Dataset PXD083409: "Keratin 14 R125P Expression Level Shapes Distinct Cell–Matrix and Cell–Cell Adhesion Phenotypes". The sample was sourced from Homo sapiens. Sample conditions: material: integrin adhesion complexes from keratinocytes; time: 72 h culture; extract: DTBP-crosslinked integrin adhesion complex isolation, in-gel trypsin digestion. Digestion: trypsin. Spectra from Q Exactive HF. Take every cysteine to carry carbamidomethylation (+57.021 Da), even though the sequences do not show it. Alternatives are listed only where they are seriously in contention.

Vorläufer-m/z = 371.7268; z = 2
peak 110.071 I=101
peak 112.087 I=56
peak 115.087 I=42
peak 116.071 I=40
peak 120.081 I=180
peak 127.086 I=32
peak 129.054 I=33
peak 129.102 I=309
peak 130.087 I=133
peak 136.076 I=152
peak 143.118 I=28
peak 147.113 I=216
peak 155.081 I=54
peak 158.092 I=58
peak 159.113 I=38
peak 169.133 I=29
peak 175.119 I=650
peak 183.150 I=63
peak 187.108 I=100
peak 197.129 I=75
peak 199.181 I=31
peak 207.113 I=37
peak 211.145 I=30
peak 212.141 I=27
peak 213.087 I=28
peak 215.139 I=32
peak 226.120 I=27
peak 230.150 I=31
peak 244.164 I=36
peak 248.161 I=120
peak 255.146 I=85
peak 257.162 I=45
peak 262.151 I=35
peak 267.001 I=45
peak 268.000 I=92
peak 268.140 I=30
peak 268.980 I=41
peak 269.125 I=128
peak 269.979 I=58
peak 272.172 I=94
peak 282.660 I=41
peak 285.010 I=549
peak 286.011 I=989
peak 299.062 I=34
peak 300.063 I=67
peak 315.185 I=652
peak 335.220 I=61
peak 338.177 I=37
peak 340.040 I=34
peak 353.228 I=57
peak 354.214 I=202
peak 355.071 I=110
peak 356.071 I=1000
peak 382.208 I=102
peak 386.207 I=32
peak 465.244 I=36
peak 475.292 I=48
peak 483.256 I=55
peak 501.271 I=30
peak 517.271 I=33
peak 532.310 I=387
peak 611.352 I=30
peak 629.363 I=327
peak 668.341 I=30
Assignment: IPGGGITK
Assignment confidence: 0.99
Modified residues: none | Calculated mass: 741.4385 Da | Precursor mass error: +0.8 ppm | Bonds covered: 6 of 7 | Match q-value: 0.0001 | From protein: Proteasome assembly chaperone 2 (PSMG2, Q969U7) | Position in protein: 181-188 | Species: Homo sapiens | Residues whose order the peaks leave open: none
Ions assigned:
peak 110.071 I=101 none
peak 112.087 I=56 none
peak 115.087 I=42 none
peak 116.071 I=40 none
peak 120.081 I=180 none
peak 127.086 I=32 none
peak 129.054 I=33 none
peak 129.102 I=309 y1-H2O
peak 130.087 I=133 y1-NH3
peak 136.076 I=152 none
peak 143.118 I=28 none
peak 147.113 I=216 y1
peak 155.081 I=54 none
peak 158.092 I=58 none
peak 159.113 I=38 none
peak 169.133 I=29 none
peak 175.119 I=650 none
peak 183.150 I=63 a2
peak 187.108 I=100 none
peak 197.129 I=75 none
peak 199.181 I=31 none
peak 207.113 I=37 none
peak 211.145 I=30 b2
peak 212.141 I=27 none
peak 213.087 I=28 none
peak 215.139 I=32 none
peak 226.120 I=27 none
peak 230.150 I=31 y2-H2O
peak 244.164 I=36 none
peak 248.161 I=120 y2
peak 255.146 I=85 none
peak 257.162 I=45 none
peak 262.151 I=35 none
peak 267.001 I=45 none
peak 268.000 I=92 none
peak 268.140 I=30 none
peak 268.980 I=41 none
peak 269.125 I=128 internal PGGG
peak 269.979 I=58 none
peak 272.172 I=94 none
peak 282.660 I=41 none
peak 285.010 I=549 none
peak 286.011 I=989 none
peak 299.062 I=34 none
peak 300.063 I=67 none
peak 315.185 I=652 y7²⁺
peak 335.220 I=61 none
peak 338.177 I=37 none
peak 340.040 I=34 none
peak 353.228 I=57 none
peak 354.214 I=202 a5
peak 355.071 I=110 none
peak 356.071 I=1000 none
peak 382.208 I=102 b5
peak 386.207 I=32 none
peak 465.244 I=36 none
peak 475.292 I=48 y5
peak 483.256 I=55 internal PGGGIT
peak 501.271 I=30 none
peak 517.271 I=33 none
peak 532.310 I=387 y6
peak 611.352 I=30 y7-H2O
peak 629.363 I=327 y7
peak 668.341 I=30 none